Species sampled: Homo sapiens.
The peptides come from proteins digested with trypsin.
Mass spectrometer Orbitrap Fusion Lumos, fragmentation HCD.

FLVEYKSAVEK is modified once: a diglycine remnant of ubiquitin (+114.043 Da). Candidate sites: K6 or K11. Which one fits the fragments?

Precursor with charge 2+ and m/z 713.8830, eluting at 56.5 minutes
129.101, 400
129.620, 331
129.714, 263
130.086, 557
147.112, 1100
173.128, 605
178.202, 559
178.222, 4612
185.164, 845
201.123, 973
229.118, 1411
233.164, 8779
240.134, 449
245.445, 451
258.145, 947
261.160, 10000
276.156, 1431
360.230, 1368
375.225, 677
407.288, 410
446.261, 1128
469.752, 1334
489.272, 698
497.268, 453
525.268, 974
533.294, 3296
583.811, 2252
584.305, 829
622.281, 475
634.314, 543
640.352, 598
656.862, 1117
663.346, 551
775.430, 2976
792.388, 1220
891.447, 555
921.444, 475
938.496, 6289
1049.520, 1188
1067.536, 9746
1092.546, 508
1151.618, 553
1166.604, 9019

FLVEYK[+114.0429]SAVEK, with K6 as the site. Take y2 at 276.156, y4 at 446.261 and y5 at 533.294: this evidence fits K6 and not K11.

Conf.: almost certain, 99%
Fragment assignments: 261.160 -> b2; 1067.536 -> y8; 1166.604 -> y9; 233.164 -> a2; 938.496 -> y7; 533.294 -> y5; 775.430 -> y6; 583.811 -> y9++; 276.156 -> y2; 229.118 -> int(VE); 360.230 -> b3; 469.752 -> y7++; 1049.520 -> y8-H2O; 446.261 -> y4; 147.112 -> y1; 525.268 -> y8-H2O++; 201.123 -> int(VE-CO); 258.145 -> y2-H2O; 489.272 -> b4; 375.225 -> y3; 640.352 -> y10++; 130.086 -> y1-NH3; 1151.618 -> b9; 622.281 -> int(EYK[+114.0429]S); 129.101 -> y1-H2O